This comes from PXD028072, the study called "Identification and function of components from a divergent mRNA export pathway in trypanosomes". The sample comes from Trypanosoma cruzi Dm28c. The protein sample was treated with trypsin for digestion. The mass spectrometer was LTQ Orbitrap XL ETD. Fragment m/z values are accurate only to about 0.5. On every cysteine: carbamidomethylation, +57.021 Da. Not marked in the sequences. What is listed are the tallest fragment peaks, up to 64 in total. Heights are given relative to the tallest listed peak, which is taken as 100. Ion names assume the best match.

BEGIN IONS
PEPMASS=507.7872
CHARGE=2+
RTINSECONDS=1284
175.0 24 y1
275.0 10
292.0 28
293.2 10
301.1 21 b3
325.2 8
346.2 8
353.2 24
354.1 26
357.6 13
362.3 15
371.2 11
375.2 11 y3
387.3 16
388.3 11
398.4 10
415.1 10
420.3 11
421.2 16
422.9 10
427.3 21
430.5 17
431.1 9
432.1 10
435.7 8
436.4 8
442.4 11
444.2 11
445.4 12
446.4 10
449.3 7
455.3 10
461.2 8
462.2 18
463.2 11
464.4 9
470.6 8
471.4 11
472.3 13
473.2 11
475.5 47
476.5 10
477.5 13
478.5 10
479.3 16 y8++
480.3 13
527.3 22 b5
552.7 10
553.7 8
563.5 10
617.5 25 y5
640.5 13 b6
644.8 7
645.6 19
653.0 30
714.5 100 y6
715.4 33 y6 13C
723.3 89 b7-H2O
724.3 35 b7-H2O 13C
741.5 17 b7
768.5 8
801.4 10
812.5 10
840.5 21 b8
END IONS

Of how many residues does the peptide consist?
9 residues.

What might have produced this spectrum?
GSRPEITVR
How sure: very high

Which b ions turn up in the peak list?
b3, b5, b6, b7 and b8.

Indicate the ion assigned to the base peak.
That's y6 at m/z 714.5, in other words the last 6 residues (PEITVR), charge 1+.